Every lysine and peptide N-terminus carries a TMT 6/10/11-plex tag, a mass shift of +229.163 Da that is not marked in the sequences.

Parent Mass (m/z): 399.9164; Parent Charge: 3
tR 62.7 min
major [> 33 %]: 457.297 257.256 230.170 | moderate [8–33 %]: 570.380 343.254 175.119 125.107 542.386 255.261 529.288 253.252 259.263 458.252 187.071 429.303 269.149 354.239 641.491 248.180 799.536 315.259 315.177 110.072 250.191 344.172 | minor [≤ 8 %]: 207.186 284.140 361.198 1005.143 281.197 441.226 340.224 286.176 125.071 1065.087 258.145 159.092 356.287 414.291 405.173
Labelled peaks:
immonium W: 159.092
y1: 175.119
cleaved tag: 230.170
internal PW: 284.140
a1: 315.259
b1: 343.254
y2-NH3: 344.172
y2: 361.198
a2: 429.303
y3-NH3: 441.226
b2: 457.297
y3: 458.252
y4: 529.288
a3: 542.386
b3: 570.380
Matches:
  LNIVAPWR, high
PTMs: only the fixed ones | Chemical formula: C54[13C]4H93N14[15N]O12 | Error: +3.4 ppm | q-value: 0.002 | Observed mass: 1196.727 Da

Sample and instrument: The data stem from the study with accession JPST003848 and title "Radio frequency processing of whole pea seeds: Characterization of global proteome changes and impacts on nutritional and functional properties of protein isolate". Organism: Lathyrus oleraceus subsp. oleraceus. Recorded for this sample: material: seed protein isolate. Proteolysis: trypsin. Instrument used: Q Exactive.